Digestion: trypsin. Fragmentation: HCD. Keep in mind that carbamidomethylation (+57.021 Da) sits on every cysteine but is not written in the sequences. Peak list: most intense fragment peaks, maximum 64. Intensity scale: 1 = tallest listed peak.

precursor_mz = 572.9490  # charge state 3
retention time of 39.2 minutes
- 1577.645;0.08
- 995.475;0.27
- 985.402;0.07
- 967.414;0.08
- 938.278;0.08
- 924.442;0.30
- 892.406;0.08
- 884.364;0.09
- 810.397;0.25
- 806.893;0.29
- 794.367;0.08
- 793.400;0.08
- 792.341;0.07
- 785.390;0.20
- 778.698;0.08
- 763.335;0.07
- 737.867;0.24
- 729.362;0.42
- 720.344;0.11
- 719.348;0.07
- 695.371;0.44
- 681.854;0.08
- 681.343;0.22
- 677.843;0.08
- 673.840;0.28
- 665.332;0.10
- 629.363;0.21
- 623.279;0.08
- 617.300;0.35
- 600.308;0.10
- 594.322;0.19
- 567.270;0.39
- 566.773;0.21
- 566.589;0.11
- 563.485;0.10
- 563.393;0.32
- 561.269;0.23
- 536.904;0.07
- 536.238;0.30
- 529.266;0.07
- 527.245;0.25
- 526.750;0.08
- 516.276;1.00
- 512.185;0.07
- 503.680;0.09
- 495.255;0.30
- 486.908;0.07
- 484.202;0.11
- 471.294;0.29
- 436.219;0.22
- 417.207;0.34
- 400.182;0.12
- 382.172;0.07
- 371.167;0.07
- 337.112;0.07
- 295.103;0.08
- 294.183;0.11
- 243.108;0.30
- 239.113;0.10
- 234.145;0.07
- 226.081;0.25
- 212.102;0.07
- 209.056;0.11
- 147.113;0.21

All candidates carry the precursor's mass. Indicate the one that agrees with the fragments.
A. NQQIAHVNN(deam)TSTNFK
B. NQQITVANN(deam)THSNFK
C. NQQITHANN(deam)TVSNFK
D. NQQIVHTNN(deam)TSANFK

C. A count of matched b and y ions gives 8 for A, 9 for B, 15 for C and 7 for D.

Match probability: 98%
Peaks accounted for:
y1: 147.113
b2-NH3: 226.081
int(TH): 239.113
b2: 243.108
y2: 294.183
b3: 371.167
y4: 495.255
y10^2: 566.773
precursor-NH3^3: 567.270
y5: 594.322
y11^2: 617.300
y12-NH3^2: 665.332
y12^2: 673.840
y6: 695.371
y13-NH3^2: 729.362
y13^2: 737.867
b7: 793.400
y7: 810.397
y8: 924.442
y9: 995.475